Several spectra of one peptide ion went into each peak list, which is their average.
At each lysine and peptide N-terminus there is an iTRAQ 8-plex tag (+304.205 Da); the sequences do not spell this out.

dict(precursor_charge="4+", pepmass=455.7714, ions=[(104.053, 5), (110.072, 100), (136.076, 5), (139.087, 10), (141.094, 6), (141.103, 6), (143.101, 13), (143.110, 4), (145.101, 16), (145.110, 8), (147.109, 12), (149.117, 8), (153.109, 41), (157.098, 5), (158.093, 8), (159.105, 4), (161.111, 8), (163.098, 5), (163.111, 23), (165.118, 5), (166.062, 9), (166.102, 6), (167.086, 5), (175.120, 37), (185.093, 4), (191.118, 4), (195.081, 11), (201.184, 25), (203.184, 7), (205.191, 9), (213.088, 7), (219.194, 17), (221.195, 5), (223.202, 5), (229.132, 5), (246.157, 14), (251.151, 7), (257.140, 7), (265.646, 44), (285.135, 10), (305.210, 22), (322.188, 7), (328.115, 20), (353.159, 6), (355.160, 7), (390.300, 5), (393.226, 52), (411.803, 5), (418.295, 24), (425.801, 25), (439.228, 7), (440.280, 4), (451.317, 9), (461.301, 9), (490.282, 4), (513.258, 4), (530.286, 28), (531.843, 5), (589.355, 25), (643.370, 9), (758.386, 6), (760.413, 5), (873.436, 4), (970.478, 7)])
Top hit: IKPDDIHFAR
P(correct): 0.99
Runners-up: nothing close
Formula: C69[13C]14H134N22[15N]2O21; Intensity explained: 58%; Species: Escherichia coli; Order taken from the database: P3-D4
Ion assignments: 110.072 Imm-H, 393.226 y3, 265.646 y4^2, 175.120 y1, 530.286 y4, 425.801 b2^2, 589.355 b5^2, 418.295 b1, 305.210 tag ion, 328.115 internal-PDD, 246.157 y2, 285.135 internal-HF, 643.370 y5, 158.093 y1-NH3, 213.088 internal-PD, 970.478 y8, 257.140 internal-HF-CO, 251.151 internal-IH, 322.188 y5^2, 229.132 y2-NH3, 390.300 a1, 760.413 internal-KPDD, 531.843 b4^2, 185.093 internal-PD-CO, 513.258 y4-NH3

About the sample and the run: Organism: Escherichia coli. Fragmented using HCD.